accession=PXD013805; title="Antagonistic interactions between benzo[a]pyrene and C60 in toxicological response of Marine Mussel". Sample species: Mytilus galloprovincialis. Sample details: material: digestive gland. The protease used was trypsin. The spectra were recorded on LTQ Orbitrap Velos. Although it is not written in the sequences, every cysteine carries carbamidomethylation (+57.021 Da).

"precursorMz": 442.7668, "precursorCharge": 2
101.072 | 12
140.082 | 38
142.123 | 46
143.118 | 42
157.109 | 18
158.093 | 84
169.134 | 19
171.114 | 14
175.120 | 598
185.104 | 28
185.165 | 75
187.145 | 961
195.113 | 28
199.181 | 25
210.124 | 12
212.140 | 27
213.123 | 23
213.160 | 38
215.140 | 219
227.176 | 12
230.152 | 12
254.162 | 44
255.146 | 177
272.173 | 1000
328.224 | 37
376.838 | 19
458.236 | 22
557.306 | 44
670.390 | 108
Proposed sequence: TLGDLLPR [moderate]
Precursor neutral mass: 883.519 Da
Peak identities:
175.120,y1 +R
272.173,y2 +P
670.390,y6
215.140,b2 +TL
157.109,y1-H2O
158.093,y1-NH3
254.162,y2-H2O
255.146,y2-NH3
187.145,a2
143.118,internal LG-CO
171.114,internal LG
199.181,internal LL-CO
227.176,internal LL